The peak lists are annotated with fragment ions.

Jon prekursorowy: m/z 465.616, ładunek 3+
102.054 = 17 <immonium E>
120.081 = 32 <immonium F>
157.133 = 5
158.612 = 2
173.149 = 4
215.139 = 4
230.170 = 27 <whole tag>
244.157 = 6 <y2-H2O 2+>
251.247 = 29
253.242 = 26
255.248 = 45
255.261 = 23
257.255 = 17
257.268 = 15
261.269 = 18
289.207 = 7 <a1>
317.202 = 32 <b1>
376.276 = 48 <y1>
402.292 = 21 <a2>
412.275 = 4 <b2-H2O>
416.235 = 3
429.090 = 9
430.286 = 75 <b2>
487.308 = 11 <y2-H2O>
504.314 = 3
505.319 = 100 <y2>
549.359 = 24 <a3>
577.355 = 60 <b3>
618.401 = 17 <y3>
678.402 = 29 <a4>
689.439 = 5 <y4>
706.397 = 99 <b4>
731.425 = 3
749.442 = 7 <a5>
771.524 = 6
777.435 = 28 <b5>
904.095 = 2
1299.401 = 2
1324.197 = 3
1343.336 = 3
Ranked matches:
1) (tmt)-SLFEAIEK(tmt) (firm)
Mods: a TMT 6/10/11-plex tag on the N-terminus and a TMT 6/10/11-plex tag on K8
Share of listed intensity explained: 75%
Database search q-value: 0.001
Precursor neutral mass: 1393.826 Da

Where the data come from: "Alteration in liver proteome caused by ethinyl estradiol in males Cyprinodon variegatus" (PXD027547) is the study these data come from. The sample was sourced from Cyprinodon variegatus. The sample: run type: fraction series; material: liver; sex: male; TMT mix: 5 ethinyl estradiol 100 ng/L pools and 5 solvent control (DMSO) pools; time: 7 days exposure. Enzyme: trypsin. MS instrument: LTQ Orbitrap Elite.